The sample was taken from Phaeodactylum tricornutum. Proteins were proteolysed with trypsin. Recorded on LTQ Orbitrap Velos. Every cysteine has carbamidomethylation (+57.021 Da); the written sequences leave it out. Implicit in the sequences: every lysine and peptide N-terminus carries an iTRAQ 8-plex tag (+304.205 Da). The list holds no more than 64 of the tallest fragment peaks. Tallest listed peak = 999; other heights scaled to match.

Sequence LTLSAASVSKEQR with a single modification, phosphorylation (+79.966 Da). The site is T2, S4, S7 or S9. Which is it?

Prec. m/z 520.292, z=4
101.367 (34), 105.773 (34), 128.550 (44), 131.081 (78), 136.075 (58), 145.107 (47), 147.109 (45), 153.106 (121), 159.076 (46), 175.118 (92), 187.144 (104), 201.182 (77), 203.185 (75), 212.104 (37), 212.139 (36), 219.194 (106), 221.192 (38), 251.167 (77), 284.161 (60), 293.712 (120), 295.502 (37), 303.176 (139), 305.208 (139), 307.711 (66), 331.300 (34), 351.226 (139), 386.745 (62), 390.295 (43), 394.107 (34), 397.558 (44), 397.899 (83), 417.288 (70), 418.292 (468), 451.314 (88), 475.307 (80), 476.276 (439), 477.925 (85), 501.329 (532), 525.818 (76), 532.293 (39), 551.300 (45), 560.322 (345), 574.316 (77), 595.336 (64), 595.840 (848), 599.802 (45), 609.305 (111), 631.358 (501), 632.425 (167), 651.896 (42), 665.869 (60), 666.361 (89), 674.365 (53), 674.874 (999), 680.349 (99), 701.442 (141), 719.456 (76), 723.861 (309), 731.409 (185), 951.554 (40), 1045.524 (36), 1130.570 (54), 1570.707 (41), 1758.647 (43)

The answer is S7, corresponding to LTLSAAS(+79.97)VSKEQR. For y5++ at 476.276, y6++ at 525.818 and y5 at 951.554, S7 gives a match and placement on S9 gives none. Take y7++ at 609.305, y9++ at 680.349 and b4 at 719.456: this evidence fits S7 and not S4. The assignment to S7 agrees with y7++ at 609.305, b3 at 632.425 and y10++ at 723.861, while the assignment to T2 does not.

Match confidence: 99%
Fragment annotation: 131.081: internal SA-CO; 159.076: internal SA; 175.118: y1; 303.176: y2; 390.295: a1; 418.292: b1; 476.276: y5++; 501.329: b2-H2O; 525.818: y6++; 560.322: y7-H3PO4++; 595.840: y8-H3PO4++; 609.305: y7++; 631.358: y9-H3PO4++; 632.425: b3; 674.874: y10-H3PO4++; 680.349: y9++; 701.442: b4-H2O; 719.456: b4; 723.861: y10++; 731.409: y11-H3PO4++; 951.554: y5